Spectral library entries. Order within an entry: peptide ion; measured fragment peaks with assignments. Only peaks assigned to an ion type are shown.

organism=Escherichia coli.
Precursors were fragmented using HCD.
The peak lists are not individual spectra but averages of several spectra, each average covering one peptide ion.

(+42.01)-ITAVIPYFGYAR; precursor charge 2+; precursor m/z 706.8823
• 120.081 , 53 imm F
• 128.107 , 225 a1
• 136.076 , 54 imm Y
• 175.119 , 87 y1
• 183.150 , 22 internal-IP-CO
• 211.144 , 19 internal-IP
• 229.155 , 89 a2
• 233.128 , 21 internal-PY-CO
• 239.139 , 220 b2-H2O
• 240.139 , 31 b2-H2O isotope
• 257.149 , 111 b2
• 258.148 , 14 b2 isotope
• 261.124 , 25 internal-PY
• 310.176 , 520 b3-H2O
• 328.187 , 376 b3
• 399.262 , 85 a4
• 427.255 , 341 b4
• 437.215 , 36 y7^2
• 466.241 , 20 y4
• 540.338 , 20 b5
• 613.307 , 36 y5
• 776.371 , 34 y6
• 856.403 , 28 y7-NH3
• 873.425 , 999 y7
• 986.510 , 280 y8
• 1085.578 , 108 y9
• 1156.617 , 169 y10
• 1257.655 , 26 y11
• 1258.641 , 17 y11 isotope
Confidence in the match: 99%

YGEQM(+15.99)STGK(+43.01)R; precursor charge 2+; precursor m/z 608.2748
• 136.076 , 999 imm Y
• 159.076 , 78 internal-TG
• 175.119 , 329 y1
• 187.071 , 133 internal-GE
• 193.098 , 109 a2
• 221.092 , 514 b2
• 240.097 , 160 internal-EQ-H2O
• 258.110 , 54 internal-EQ
• 315.130 , 119 internal-GEQ
• 322.140 , 59 a3
• 346.220 , 55 y2
• 350.134 , 250 b3
• 386.214 , 98 y3-NH3
• 403.243 , 231 y3
• 424.706 , 187 y7-H2O^2
• 425.201 , 126 y7-NH3^2
• 478.194 , 76 b4
• 487.263 , 57 y4-NH3
• 504.291 , 196 y4
• 574.297 , 154 y5-NH3
• 591.324 , 428 y5
• 599.767 , 145 parent-NH3^2
• 674.363 , 162 y6-CH4SO
• 721.326 , 91 y6-NH3
• 738.356 , 234 y6
• 802.414 , 97 y7-CH4SO
• 849.386 , 106 y7-NH3
• 866.419 , 83 y7
• 1035.450 , 65 y9-NH3
• 1052.475 , 66 y9
Confidence in the match: 99%

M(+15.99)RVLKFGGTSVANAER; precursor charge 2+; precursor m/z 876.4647
• 120.081 , 954 imm F
• 175.119 , 437 y1
• 177.102 , 142 internal-FG-CO
• 185.165 , 270 internal-VL-CO
• 205.098 , 332 internal-FG
• 213.161 , 79 internal-VL
• 262.119 , 173 internal-FGG
• 304.162 , 59 y2
• 375.199 , 101 y3
• 489.244 , 200 y4
• 560.279 , 781 y5
• 659.348 , 355 y6
• 746.381 , 564 y7
• 904.450 , 293 y9
• 961.474 , 356 y10
• 1108.543 , 999 y11
Confidence in the match: 99%

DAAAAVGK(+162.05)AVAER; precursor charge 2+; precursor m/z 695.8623
• 159.077 , 186 a2
• 175.119 , 509 y1
• 187.071 , 573 b2
• 214.119 , 121 internal-AAA
• 258.108 , 999 b3
• 304.161 , 72 y2
• 329.146 , 742 b4
• 372.188 , 111 a5
• 375.199 , 187 y3
• 400.183 , 851 b5
• 474.267 , 155 y4
• 499.252 , 146 b6
• 545.305 , 355 y5
• 686.857 , 155 parent-H2O^2
• 874.462 , 66 y7-H2O
• 892.479 , 87 y7
• 991.541 , 72 y8
• 1062.579 , 62 y9
Confidence in the match: 99%

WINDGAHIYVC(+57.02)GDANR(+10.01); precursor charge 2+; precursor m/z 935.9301
• 110.071 , 999 imm H
• 136.075 , 228 imm Y
• 159.091 , 260 imm W
• 185.127 , 305 y1
• 186.087 , 115 internal-AN
• 209.103 , 84 internal-AH
• 223.155 , 146 internal-HI-CO
• 230.076 , 84 internal-ND
• 251.149 , 107 internal-HI
• 266.124 , 128 internal-GAH
• 272.175 , 298 a2
• 287.098 , 73 internal-NDG
• 301.113 , 71 internal-DAN
• 333.085 , 79 internal-C(+57.02)GD
• 370.206 , 400 y3
• 542.254 , 68 y5
• 702.284 , 159 y6
• 766.361 , 58 a7
• 794.356 , 80 b7
• 964.415 , 568 y8
• 1077.499 , 278 y9
• 1214.557 , 127 y10
• 1342.613 , 66 y12
Confidence in the match: 99%